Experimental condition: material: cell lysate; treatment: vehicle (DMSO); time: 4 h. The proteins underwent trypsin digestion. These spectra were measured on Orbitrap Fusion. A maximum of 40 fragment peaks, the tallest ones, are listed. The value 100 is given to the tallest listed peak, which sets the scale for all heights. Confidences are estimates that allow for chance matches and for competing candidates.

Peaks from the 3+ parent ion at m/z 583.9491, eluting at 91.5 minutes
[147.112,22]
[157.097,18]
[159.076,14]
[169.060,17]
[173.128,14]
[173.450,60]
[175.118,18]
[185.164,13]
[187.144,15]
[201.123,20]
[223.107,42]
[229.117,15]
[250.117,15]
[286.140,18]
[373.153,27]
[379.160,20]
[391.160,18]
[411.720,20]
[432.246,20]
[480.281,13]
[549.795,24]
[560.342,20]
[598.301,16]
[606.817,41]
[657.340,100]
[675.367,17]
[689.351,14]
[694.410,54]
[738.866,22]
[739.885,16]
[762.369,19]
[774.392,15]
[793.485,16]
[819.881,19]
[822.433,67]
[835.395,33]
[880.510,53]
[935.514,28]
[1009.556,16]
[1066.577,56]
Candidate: EGSYTNYLFDKGIDK
How sure: 0.99
Mods: none
Calculated monoisotopic mass: 1748.8257 Da
Share of listed intensity explained: 47%
Observed mass: 1748.825 Da
Matched peaks:
ion	m/z
y11++	657.340
y7	822.433
y10++	606.817
y8	935.514
y9++	549.795
y12++	738.866
y1	147.112
y7++	411.720
int(YTN)	379.160
int(ID-CO)	201.123
y5	560.342
y4	432.246
int(GID)	286.140
y6	675.367
b2-H2O	169.060
y10-NH3++	598.301
int(ID)	229.117
a2	159.076